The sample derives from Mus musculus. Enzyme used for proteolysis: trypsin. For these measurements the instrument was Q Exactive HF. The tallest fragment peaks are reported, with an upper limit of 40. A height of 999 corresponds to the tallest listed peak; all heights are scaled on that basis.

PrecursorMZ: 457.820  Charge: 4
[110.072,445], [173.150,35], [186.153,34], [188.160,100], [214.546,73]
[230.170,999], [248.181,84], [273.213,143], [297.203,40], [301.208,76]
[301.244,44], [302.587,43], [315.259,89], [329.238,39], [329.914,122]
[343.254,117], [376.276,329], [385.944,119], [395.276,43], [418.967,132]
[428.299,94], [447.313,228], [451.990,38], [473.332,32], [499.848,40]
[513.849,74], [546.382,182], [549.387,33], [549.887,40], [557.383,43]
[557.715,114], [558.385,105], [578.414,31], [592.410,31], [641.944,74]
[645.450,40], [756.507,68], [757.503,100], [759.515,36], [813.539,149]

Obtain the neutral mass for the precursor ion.
1827.251 Da, from (m/z − 1.00728) × 4.

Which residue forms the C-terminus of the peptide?
That is lysine (K).

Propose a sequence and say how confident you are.
[TMT6plex]-AK[TMT6plex]K[TMT6plex]PAVVAK[TMT6plex]
How sure: 0.99
Alternatives: none found

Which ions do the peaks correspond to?
- whole tag, 230.170
- y1+, 376.276
- y2+, 447.313
- y3+, 546.382
- y6+, 813.539
- a1+, 273.213
- b6+++, 428.299
- b1+, 301.208
- b6++, 641.944
- b5+++, 395.276
- y4+, 645.450
- b3-NH3++, 499.848
- b5++, 592.410